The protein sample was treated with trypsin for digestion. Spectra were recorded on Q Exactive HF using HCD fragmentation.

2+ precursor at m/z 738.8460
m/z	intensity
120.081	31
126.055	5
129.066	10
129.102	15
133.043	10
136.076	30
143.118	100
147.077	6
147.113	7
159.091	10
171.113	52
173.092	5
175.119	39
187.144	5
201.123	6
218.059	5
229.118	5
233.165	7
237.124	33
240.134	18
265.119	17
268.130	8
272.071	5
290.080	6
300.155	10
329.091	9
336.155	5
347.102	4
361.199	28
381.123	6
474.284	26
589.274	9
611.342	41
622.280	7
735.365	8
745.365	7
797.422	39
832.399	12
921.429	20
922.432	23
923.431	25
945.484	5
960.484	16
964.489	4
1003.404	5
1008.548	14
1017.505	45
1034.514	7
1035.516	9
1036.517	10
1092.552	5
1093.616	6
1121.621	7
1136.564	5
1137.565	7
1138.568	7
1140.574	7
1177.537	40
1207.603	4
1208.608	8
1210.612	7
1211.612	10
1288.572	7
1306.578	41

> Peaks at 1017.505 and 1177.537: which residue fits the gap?
A difference of 160.032 is observed; it matches cysteine (C) with carbamidomethylation, residue mass 160.031.

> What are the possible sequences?
AVEC[+57.0215]GYWHLWR [very strong]

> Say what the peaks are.
y1 175.119 | y2 361.199 | y3 474.284 | y4 611.342 | y5 797.422 | y6 960.484 | y7 1017.505 | y8 1177.537 | y8++ 589.274 | y9 1306.578 | b2 171.113 | b3 300.155 | b8 1003.404 | y9-H2O 1288.572 | a2 143.118 | VE-CO internal 201.123 | C[+57.0215]G internal 218.059 | VE internal 229.118 | EC[+57.0215]-H2O internal 272.071 | EC[+57.0215] internal 290.080 | EC[+57.0215]G-H2O internal 329.091 | EC[+57.0215]G internal 347.102 | C[+57.0215]GY internal 381.123 | immonium C(cam) 133.043 | immonium Y 136.076 | immonium W 159.091

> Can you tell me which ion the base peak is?
The signal at m/z 143.118 is annotated a2: the first 2 residues (AV), charge 1+, minus CO.